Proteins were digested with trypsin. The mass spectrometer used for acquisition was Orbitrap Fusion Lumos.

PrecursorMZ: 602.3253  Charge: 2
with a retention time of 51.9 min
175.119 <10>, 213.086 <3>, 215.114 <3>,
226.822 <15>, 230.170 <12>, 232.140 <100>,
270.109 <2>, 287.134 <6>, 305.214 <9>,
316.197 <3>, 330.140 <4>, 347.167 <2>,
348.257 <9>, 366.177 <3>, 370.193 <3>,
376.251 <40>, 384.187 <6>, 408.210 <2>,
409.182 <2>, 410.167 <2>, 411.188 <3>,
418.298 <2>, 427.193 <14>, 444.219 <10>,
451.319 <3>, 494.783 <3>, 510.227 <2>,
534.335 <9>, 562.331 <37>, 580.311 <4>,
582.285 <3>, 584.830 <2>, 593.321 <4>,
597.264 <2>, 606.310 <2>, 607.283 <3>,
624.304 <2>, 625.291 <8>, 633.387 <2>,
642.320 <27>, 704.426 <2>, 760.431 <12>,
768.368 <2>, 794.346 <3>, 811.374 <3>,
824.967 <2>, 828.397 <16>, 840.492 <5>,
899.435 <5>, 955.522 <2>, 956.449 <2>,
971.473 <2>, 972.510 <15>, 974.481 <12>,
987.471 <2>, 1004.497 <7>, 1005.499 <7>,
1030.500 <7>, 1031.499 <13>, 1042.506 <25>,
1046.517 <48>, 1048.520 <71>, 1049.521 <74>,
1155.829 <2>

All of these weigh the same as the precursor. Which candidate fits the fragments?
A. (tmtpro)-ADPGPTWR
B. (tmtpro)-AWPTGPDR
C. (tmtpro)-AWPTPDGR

C, namely (tmtpro)-AWPTPDGR.

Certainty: high, 99%
Identified fragments:
175.119 y1
232.140 y2
347.167 y3
444.219 y4
642.320 y6
828.397 y7
376.251 b1
562.331 b2
760.431 b4
972.510 b6
215.114 y2-NH3
330.140 y3-NH3
427.193 y4-NH3
624.304 y6-H2O
625.291 y6-NH3
811.374 y7-NH3
348.257 a1
534.335 a2
593.321 prec-H2O²⁺
213.086 int PD
270.109 int PDG
411.188 int PTPD
305.214 tag ion